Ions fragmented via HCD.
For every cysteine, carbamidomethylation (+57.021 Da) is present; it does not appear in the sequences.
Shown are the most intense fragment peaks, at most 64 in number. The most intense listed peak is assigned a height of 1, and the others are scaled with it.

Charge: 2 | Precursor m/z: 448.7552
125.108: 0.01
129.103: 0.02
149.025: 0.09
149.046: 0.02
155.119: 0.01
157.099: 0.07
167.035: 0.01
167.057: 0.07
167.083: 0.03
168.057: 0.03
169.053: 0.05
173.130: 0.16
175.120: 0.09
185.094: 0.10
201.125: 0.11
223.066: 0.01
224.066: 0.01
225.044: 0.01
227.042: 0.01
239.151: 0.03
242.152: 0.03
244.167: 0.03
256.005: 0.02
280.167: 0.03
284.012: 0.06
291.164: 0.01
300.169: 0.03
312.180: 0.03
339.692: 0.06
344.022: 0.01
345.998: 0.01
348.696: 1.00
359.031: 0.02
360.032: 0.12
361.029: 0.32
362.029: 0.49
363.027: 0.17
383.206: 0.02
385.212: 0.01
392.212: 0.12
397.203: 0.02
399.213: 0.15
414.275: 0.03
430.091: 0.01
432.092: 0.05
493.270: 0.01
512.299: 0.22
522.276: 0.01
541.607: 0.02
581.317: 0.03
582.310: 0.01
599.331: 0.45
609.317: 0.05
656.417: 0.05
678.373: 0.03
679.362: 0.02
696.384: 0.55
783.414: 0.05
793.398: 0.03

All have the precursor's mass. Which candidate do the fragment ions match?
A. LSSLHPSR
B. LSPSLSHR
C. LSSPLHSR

LSPSLSHR, candidate B. The b and y ion matches total 6 for A, 12 for B and 9 for C.

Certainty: 99%
What each peak is:
* 348.696 = y6^2
* 696.384 = y6
* 599.331 = y5
* 512.299 = y4
* 173.130 = a2
* 399.213 = y3
* 392.212 = y7^2
* 201.125 = b2
* 185.094 = SP internal
* 175.120 = y1
* 157.099 = SP-CO internal
* 339.692 = y6-H2O^2
* 783.414 = y7
* 678.373 = y6-H2O
* 312.180 = y2
* 167.083 = SP-H2O internal
* 581.317 = y5-H2O
* 280.167 = b3-H2O
* 300.169 = y5^2
* 679.362 = y6-NH3
* 383.206 = y7-H2O^2
* 291.164 = y5-H2O^2
* 385.212 = b4